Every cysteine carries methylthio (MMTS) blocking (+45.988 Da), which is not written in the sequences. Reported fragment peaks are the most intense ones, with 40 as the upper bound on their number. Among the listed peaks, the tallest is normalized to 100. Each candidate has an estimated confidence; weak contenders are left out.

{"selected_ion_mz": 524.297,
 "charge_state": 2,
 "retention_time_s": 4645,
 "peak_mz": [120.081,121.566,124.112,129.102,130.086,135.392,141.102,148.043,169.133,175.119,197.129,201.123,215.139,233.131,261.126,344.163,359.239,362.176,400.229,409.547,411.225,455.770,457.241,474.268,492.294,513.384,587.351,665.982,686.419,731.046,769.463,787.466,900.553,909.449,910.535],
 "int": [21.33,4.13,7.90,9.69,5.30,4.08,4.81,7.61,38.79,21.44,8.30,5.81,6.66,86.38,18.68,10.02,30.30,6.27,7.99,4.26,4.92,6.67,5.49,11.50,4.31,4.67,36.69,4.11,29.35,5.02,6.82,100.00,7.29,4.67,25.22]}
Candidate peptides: {"M[Oxidation]ITVIDLAR": "high"}
Molecular formula: C45H82N12O14S
Theoretical neutral mass: 1046.5794 Da
Bond coverage: 7 of 8
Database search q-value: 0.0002
Observed mass: 1046.579 Da
Peak assignments: 175.119 is y1, 359.239 is y3, 474.268 is y4, 587.351 is y5, 686.419 is y6, 787.466 is y7, 900.553 is y8, 261.126 is b2, 362.176 is b3, 457.241 is y4-NH3, 769.463 is y7-H2O, 197.129 is b2-CH4SO, 344.163 is b3-H2O, 233.131 is a2, 492.294 is p-CH4SO²⁺, 201.123 is internal TV, 215.139 is internal IT

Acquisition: The sample originates from Marchantia polymorpha. Enzymatic digestion was performed using trypsin. Spectra from Orbitrap Exploris 480, fragmentation method HCD.